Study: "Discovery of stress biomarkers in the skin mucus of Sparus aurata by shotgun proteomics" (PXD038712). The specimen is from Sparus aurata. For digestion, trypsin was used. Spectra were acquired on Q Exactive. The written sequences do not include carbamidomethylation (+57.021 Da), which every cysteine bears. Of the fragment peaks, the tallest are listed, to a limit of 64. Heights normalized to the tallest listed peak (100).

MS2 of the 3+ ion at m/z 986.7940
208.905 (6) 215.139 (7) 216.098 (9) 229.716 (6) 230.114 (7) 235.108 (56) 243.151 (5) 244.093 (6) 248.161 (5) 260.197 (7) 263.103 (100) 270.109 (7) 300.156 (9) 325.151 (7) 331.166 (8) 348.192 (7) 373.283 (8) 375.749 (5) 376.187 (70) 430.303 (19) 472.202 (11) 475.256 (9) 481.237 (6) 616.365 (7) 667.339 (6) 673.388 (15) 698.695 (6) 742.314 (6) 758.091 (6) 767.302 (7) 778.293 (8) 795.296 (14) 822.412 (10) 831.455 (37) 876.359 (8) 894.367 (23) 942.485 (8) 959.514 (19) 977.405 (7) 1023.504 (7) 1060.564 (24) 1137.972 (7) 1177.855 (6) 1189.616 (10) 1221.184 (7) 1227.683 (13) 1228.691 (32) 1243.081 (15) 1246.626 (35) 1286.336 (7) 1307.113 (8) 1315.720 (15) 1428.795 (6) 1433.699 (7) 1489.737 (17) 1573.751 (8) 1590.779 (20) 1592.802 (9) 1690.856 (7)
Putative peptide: DFIVPSGTECYVTGWGETQGTGGEGILK (prob. 0.90)
Molecular formula: C130H196N32O45S; Mass error: -5.1 ppm; Intensity explained: 63%; Bonds covered: 15 of 27; Protein match: Plasminogen (PLG, A0A671V3J7); Taxon: Sparus aurata
Ions assigned: 216.098 -> int(GTG), 230.114 -> int(TQ), 235.108 -> a2, 244.093 -> int(GGE), 260.197 -> y2, 263.103 -> b2, 300.156 -> int(EGI), 348.192 -> a3, 373.283 -> y3, 376.187 -> b3, 430.303 -> y4, 472.202 -> int(PSGTE), 475.256 -> b4, 616.365 -> y6, 673.388 -> y7, 831.455 -> y9, 942.485 -> y10-17, 959.514 -> y10, 1060.564 -> y11, 1189.616 -> y12, 1246.626 -> y13, 1489.737 -> y15, 1573.751 -> y16-17, 1590.779 -> y16